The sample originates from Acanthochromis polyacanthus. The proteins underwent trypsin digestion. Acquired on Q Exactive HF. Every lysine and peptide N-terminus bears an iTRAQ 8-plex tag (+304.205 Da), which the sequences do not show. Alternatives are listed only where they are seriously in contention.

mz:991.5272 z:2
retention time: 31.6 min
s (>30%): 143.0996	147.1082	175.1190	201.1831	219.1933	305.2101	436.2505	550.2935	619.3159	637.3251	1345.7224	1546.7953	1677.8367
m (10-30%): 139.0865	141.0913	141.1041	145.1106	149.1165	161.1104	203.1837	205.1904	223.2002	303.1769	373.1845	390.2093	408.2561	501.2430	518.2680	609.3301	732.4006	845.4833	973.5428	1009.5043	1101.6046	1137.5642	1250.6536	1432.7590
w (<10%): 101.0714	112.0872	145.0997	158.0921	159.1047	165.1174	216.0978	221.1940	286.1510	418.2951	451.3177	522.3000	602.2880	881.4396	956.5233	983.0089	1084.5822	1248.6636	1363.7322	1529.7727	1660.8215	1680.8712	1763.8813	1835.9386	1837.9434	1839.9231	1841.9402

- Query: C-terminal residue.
  Arginine, written R.

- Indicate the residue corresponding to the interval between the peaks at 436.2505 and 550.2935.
  Taking the difference yields 114.0430, in agreement with asparagine (N), residue mass 114.0429.

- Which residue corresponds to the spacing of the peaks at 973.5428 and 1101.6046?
  The gap equals 128.0618 and corresponds to glutamine (Q), which has a residue mass of 128.0586.

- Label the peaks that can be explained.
  175.1190 y1 | 303.1769 y2 | 390.2093 y3 | 518.2680 y4 | 619.3159 y5 | 732.4006 y6 | 845.4833 y7 | 973.5428 y8 | 1101.6046 y9 | 1248.6636 y10 | 1345.7224 y11 | 1432.7590 y12 | 1546.7953 y13 | 436.2505 b1 | 550.2935 b2 | 637.3251 b3 | 1009.5043 b6 | 1137.5642 b7 | 1250.6536 b8 | 1363.7322 b9 | 158.0921 y1-NH3 | 286.1510 y2-NH3 | 373.1845 y3-NH3 | 501.2430 y4-NH3 | 602.2880 y5-NH3 | 956.5233 y8-NH3 | 1084.5822 y9-NH3 | 1529.7727 y13-NH3 | 408.2561 a1 | 522.3000 a2 | 609.3301 a3 | 983.0089 precursor-NH3++ | 216.0978 internal-QS | 101.0714 immonium Q | 112.0872 immonium R-NH3 | 305.2101 whole tag

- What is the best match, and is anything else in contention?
  MNSPFQQLLTQSQR
Estimated confidence: almost certain, 99%
Next best: n/a

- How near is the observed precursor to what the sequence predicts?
  Calc. m/z 991.5252, error +2.0 ppm.

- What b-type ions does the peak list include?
  b1, b2, b3, b6, b7, b8 and b9.

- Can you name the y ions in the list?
  y1, y2, y3, y4, y5, y6, y7, y8, y9, y10, y11, y12 and y13.

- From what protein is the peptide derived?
  Protein tweety homolog (A0A3Q1FAB0), residues 366 to 379.